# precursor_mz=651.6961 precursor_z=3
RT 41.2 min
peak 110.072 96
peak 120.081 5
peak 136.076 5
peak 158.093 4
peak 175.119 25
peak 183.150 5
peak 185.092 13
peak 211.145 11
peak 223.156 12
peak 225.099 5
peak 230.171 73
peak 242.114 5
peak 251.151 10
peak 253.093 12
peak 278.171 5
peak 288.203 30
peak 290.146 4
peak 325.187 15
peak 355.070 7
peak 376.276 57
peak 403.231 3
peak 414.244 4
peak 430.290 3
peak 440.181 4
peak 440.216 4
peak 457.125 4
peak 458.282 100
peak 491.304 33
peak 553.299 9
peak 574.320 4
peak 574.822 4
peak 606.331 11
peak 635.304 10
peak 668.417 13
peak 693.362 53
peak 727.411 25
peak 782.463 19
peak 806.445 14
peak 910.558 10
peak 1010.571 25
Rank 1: (tmt)-K(succ)PLNIDHLSDDK(tmt) - probable
Molecular formula: C80[13C]8H143N19[15N]2O28
Calculated mass: 1952.0621 Da
Mass error: +2.3 ppm
Share of listed intensity explained: 79%
Bonds covered: 10 of 11
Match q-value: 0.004
Organism: Mus musculus
Measured neutral mass: 1952.066 Da
Marked peaks:
  110.072 H immonium
  183.150 internal PL-CO
  211.145 internal PL
  223.156 internal HL-CO
  225.099 internal DH-CO
  230.171 tag ion
  251.151 internal HL
  253.093 internal DH
  278.171 b2²⁺
  325.187 internal PLN
  376.276 y1
  430.290 a1
  458.282 b1
  491.304 y2
  553.299 internal PLNID
  574.320 b7²⁺
  574.822 b7²⁺ isotope
  606.331 y3
  668.417 b3
  693.362 y4
  782.463 b4
  806.445 y5
  1010.571 b6

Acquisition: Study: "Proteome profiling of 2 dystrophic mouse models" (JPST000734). The material is from Mus musculus. Recorded for this sample: strain: C57BL/6 background; material: tibialis anterior muscle; health: mixed: healthy and Duchenne muscular dystrophy models; time: 80 weeks of age; multiplexed genotypes: wild type, mdx, mdx52 (3 mice each); fraction: IEF fraction 01. The sample was digested using trypsin. Precursors were fragmented using HCD; instrument: Q Exactive.